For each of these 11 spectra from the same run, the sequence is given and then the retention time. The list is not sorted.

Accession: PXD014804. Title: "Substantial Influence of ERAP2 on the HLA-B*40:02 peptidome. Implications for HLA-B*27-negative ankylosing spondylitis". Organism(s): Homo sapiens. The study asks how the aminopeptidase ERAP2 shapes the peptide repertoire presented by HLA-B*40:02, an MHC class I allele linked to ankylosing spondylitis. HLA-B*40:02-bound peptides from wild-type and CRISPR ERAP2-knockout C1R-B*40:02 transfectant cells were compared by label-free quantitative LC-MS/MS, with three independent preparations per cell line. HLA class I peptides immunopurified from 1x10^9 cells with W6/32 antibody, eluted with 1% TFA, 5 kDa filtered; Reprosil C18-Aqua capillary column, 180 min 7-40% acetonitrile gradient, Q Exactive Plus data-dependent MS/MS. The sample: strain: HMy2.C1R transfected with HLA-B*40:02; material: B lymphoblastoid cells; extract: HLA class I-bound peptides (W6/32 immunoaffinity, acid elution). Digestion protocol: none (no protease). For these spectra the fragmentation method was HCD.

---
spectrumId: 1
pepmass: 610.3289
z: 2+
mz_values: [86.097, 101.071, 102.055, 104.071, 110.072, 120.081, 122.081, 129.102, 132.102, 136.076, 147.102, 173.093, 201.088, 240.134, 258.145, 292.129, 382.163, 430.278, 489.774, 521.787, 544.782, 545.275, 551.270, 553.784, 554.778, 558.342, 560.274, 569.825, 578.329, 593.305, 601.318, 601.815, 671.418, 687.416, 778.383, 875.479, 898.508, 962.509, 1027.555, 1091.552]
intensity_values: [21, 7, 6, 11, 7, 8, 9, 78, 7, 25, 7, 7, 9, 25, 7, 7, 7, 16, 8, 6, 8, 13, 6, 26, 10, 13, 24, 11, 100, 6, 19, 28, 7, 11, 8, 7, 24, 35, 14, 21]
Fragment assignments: {"imm. L/I": 86.097, "imm. E": 102.055, "y1": 132.102, "b2-H2O": 240.134, "b2": 258.145, "b10^2+": 544.782, "y5": 558.342, "p-CH4SO^2+": 578.329, "p-H2O^2+": 601.318, "p-NH3^2+": 601.815, "y6": 671.418, "y8": 875.479, "y9-CH4SO": 898.508, "y9": 962.509, "y10-CH4SO": 1027.555, "y10": 1091.552}
Match: KESGM[Oxidation]LGRVNL (firm)
RT: 45.9 min

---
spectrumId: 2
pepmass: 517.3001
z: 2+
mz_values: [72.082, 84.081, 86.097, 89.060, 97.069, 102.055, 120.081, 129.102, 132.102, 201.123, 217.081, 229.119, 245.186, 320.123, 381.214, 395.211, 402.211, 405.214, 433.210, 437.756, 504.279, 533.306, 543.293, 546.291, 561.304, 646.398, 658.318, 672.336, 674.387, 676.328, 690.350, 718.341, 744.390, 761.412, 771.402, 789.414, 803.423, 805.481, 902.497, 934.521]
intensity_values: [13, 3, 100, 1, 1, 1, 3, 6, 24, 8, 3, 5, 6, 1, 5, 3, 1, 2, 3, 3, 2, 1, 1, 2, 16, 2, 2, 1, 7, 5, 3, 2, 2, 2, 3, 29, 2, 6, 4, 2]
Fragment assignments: {"imm. V": 72.082, "imm. K-NH3": 84.081, "imm. L/I": 86.097, "imm. E": 102.055, "imm. F": 120.081, "y1": 132.102, "a2": 201.123, "b2": 229.119, "y2": 245.186, "int. FGD": 320.123, "b7^2+": 395.211, "int. EKF": 405.214, "int. FGDL": 433.210, "b4": 504.279, "a5": 533.306, "b5-H2O": 543.293, "b5": 561.304, "b6-H2O": 658.318, "b6": 676.328, "b7-H2O": 771.402, "b7": 789.414, "y7": 805.481, "b8": 902.497, "y8": 934.521}
Match: VEKFGDLIL (firm)
RT: 89.5 min

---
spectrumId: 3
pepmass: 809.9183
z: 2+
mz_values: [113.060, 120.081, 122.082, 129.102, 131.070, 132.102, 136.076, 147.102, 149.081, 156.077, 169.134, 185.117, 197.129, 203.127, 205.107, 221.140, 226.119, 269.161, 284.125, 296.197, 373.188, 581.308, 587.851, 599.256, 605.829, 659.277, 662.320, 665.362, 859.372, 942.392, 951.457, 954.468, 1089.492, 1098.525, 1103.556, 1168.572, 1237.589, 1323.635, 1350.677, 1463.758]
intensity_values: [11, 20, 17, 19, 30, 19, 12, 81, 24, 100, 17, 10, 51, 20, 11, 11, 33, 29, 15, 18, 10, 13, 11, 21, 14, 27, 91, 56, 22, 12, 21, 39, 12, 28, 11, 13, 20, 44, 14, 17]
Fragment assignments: {"imm. F": 120.081, "y1": 156.077, "a2": 169.134, "b2": 197.129, "int. PQ": 226.119, "y2": 269.161, "int. DPA": 284.125, "b3": 296.197, "int. PQF": 373.188, "y13^2+": 662.320, "y6": 665.362, "y10": 951.457, "b10": 954.468, "y11": 1098.525, "b13": 1237.589, "y13": 1323.635, "b14": 1350.677, "b15": 1463.758}
Match: VPVPQFGGGDPADIIH (firm)
RT: 82.7 min

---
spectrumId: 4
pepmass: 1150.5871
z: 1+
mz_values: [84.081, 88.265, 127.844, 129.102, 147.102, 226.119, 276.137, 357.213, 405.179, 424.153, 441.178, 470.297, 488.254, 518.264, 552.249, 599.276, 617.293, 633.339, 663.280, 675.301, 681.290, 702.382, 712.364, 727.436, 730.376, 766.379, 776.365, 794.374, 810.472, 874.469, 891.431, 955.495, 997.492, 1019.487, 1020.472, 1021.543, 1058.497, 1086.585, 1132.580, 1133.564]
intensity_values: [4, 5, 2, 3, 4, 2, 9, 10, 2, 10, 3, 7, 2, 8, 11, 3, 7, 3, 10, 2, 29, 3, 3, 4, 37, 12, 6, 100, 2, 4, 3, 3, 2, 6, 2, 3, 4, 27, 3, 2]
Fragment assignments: {"imm. K-NH3": 84.081, "int. PQ": 226.119, "int. M[Oxidation]K": 276.137, "y3": 357.213, "int. EM[Oxidation]K": 405.179, "b3": 424.153, "y4": 470.297, "b4-CH4SO": 488.254, "int. M[Oxidation]KEL": 518.264, "b4": 552.249, "b5-CH4SO": 617.293, "b5-H2O": 663.280, "b5": 681.290, "y6": 727.436, "b6-CH4SO": 730.376, "a6": 766.379, "b6-H2O": 776.365, "b6": 794.374, "y7-CH4SO": 810.472, "y7": 874.469, "b7": 891.431, "b8-CH4SO": 955.495, "b8": 1019.487, "p-CH4SO": 1086.585, "p-H2O": 1132.580, "p-NH3": 1133.564}
Match: FEM[Oxidation]KELPQL (firm)
RT: 67.8 min

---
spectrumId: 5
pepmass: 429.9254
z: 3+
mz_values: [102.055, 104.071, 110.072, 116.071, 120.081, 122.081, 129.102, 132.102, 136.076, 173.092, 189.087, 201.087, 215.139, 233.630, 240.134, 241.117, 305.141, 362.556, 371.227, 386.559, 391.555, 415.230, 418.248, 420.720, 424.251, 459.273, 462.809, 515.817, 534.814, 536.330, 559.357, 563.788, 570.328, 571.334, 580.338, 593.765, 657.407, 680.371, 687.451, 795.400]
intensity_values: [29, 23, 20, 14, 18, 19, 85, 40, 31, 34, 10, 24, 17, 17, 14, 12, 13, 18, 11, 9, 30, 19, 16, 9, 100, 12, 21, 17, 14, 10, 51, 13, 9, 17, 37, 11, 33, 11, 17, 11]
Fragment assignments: {"imm. E": 102.055, "y1": 132.102, "b2-H2O": 240.134, "b2-NH3": 241.117, "b3": 371.227, "p-NH3^3+": 424.251, "y8^2+": 459.273, "y9^2+": 515.817, "y5": 559.357, "b10-NH3^2+": 570.328, "y10-H2O^2+": 571.334, "y10^2+": 580.338, "y6": 687.451}
Match: KEITEKTRVAL (firm)
RT: 35.3 min

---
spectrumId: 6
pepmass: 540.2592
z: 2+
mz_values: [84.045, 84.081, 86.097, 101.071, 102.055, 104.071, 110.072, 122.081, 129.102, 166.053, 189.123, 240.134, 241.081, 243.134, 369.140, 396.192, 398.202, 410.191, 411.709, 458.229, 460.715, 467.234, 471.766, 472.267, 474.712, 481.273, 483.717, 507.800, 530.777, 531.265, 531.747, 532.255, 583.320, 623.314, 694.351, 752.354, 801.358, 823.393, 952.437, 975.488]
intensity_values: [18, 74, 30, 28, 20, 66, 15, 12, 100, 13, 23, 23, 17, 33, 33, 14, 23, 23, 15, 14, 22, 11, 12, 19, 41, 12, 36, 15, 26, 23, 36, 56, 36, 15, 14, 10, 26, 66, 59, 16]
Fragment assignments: {"a1": 84.045, "imm. K-NH3": 84.081, "imm. L/I": 86.097, "imm. Q": 101.071, "imm. E": 102.055, "imm. H": 110.072, "b2": 241.081, "y2-H2O": 243.134, "b3": 369.140, "y3": 398.202, "b7^2+": 410.191, "y7-NH3^2+": 411.709, "b8^2+": 474.712, "p-NH3^2+": 531.747, "y5": 583.320, "y6-NH3": 694.351, "b7-H2O": 801.358}
Match: [Gln->pyro-Glu]-QEQQGKHEL (firm)
Probable co-eluting peptide: KEAETRAEF (2+), giving y5 623.314, y6 752.354, y7 823.393, y8 952.437
RT: 28.1 min

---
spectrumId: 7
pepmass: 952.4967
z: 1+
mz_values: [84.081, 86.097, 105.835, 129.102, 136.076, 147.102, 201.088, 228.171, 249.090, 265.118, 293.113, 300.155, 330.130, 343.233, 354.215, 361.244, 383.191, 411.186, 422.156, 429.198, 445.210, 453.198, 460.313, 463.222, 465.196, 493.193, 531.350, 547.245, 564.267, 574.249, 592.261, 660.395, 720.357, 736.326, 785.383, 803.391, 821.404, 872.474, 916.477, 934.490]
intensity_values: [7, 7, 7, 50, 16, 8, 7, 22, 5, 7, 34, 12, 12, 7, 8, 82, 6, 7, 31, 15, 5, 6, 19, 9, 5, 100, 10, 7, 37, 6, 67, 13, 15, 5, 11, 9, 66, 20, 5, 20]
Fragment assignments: {"imm. K-NH3": 84.081, "imm. L/I": 86.097, "imm. Y": 136.076, "int. EA": 201.088, "int. VK": 228.171, "a2": 265.118, "b2": 293.113, "int. EAV": 300.155, "int. EEA": 330.130, "y3-H2O": 343.233, "y3": 361.244, "b3": 422.156, "int. EEAV": 429.198, "y4": 460.313, "a4": 465.196, "b4": 493.193, "y5": 531.350, "a5": 564.267, "b5-H2O": 574.249, "b5": 592.261, "y6": 660.395, "b6": 720.357, "b7-H2O": 803.391, "b7": 821.404, "p-H2O": 934.490}
Match: YEEAVKTL (firm)
RT: 43.8 min

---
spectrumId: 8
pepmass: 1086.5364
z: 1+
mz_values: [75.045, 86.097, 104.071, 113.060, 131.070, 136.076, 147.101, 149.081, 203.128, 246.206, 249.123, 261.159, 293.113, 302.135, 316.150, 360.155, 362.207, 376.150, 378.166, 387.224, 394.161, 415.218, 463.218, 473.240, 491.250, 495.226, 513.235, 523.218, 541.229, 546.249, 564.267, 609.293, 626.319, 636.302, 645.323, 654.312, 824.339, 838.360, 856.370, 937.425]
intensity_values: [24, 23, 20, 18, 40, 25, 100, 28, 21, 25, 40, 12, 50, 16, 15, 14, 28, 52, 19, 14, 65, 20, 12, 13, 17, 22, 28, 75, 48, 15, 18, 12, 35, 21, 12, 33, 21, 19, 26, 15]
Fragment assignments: {"imm. L/I": 86.097, "imm. Y": 136.076, "b2": 293.113, "int. SDV": 302.135, "int. ISD": 316.150, "int. ETF-H2O": 360.155, "int. TFI": 362.207, "int. ETF": 378.166, "b3": 394.161, "y4-H2O": 415.218, "int. FISD": 463.218, "int. ETFI": 491.250, "a4": 513.235, "b4-H2O": 523.218, "b4": 541.229, "a5": 626.319, "b5-H2O": 636.302, "b5": 654.312, "b7-H2O": 838.360, "b7": 856.370, "b8-H2O": 937.425}
Match: YETFISDVL (firm)
RT: 101.5 min

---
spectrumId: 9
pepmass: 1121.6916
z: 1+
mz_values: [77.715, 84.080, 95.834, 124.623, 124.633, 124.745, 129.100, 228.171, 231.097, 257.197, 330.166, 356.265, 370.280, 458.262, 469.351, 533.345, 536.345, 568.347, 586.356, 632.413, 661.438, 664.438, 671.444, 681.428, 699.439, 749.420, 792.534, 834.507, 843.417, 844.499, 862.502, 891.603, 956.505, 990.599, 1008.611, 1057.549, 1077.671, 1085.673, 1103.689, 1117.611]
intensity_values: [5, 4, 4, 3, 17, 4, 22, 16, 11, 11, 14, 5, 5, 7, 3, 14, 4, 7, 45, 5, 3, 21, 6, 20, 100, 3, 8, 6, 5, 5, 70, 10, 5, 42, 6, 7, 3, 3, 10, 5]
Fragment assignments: {"imm. K-NH3": 84.080, "int. VK": 228.171, "b2": 231.097, "int. KK": 257.197, "b3": 330.166, "int. VKK": 356.265, "int. KKI": 370.280, "b4": 458.262, "int. VKKI": 469.351, "int. KKIY": 533.345, "y4": 536.345, "b5-H2O": 568.347, "b5": 586.356, "y5": 664.438, "a6": 671.444, "b6-H2O": 681.428, "b6": 699.439, "y6": 792.534, "a7": 834.507, "b7-H2O": 844.499, "b7": 862.502, "y7": 891.603, "b8": 990.599, "p-H2O": 1103.689}
Match: TEVKKIYKL (firm)
RT: 36.0 min

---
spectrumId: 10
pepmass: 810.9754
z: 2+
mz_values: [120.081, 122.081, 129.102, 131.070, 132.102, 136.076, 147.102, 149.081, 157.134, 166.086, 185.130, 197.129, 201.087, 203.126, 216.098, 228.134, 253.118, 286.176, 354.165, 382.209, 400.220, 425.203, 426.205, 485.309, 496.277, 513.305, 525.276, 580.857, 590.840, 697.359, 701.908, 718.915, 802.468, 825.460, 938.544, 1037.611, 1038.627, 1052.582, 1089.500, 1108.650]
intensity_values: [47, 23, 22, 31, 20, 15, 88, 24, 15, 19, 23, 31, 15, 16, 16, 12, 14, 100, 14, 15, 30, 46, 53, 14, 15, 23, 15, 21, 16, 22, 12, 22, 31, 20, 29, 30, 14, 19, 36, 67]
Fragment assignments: {"y1": 132.102, "a2": 157.134, "b2": 185.130, "int. TN": 216.098, "int. NI": 228.134, "b3": 286.176, "b4-H2O": 382.209, "b4": 400.220, "a5": 485.309, "b5-NH3": 496.277, "b5": 513.305, "y6": 697.359, "b13^2+": 701.908, "y13^2+": 718.915, "p-NH3^2+": 802.468, "y7": 825.460, "y8": 938.544, "y9": 1037.611, "y10": 1108.650}
Match: ALTNIAVLKHNLNSL (firm)
RT: 81.6 min

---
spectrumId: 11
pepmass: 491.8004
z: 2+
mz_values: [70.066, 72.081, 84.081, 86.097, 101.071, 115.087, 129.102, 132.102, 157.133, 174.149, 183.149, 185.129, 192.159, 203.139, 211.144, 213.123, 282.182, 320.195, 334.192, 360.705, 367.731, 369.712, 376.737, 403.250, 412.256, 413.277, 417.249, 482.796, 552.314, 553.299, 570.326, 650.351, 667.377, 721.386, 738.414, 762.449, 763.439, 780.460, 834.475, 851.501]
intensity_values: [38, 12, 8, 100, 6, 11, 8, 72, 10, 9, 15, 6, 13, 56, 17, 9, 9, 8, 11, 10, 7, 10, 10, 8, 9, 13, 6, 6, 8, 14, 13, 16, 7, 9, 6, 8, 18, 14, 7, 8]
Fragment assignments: {"imm. P": 70.066, "imm. K-NH3": 84.081, "imm. L/I": 86.097, "a1": 101.071, "y1": 132.102, "int. IP-CO": 183.149, "y2-H2O": 185.129, "y2": 203.139, "int. IP": 211.144, "int. AIP": 282.182, "b6^2+": 334.192, "y4": 413.277, "b8-H2O^2+": 417.249, "p-H2O^2+": 482.796, "b5-H2O": 552.314, "b5-NH3": 553.299, "b5": 570.326, "b6-NH3": 650.351, "b6": 667.377, "b7-H2O": 762.449, "b7-NH3": 763.439, "b7": 780.460, "b8-NH3": 834.475, "b8": 851.501}
Match: QEKAIPLAL (firm)
RT: 71.2 min